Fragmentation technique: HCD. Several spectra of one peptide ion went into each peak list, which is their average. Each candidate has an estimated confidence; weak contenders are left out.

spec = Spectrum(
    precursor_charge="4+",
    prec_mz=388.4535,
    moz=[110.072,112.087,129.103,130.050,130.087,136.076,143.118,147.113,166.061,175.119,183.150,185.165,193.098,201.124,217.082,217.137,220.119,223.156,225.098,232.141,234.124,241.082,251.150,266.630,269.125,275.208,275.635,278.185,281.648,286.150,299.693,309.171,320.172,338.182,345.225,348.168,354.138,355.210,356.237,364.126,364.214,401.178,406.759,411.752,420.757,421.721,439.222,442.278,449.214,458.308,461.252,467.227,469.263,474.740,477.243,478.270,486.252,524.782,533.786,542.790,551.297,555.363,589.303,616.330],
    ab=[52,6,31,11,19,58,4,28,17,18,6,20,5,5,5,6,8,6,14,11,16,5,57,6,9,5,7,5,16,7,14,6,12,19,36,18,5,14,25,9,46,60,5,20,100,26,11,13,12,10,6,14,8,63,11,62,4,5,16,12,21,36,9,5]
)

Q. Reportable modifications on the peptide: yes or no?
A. None.

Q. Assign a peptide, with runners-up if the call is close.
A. IHSEEDERPIGRL
Estimated confidence: 99%

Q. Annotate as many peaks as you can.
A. 345.225 is y3; 458.308 is y4; 555.363 is y5; 278.185 is y5^2+; 356.237 is y6^2+; 420.757 is y7^2+; 478.270 is y8^2+; 542.790 is y9^2+; 251.150 is b2; 338.182 is b3; 467.227 is b4; 411.752 is y7-18^2+; 469.263 is y8-18^2+; 533.786 is y9-18^2+; 320.172 is b3-18; 449.214 is b4-18; 223.156 is a2; 217.082 is int(SE); 225.098 is int(HS); 286.150 is int(ER); 354.138 is int(HSE); 401.178 is int(DER); 110.072 is H immonium; 112.087 is R-17 immonium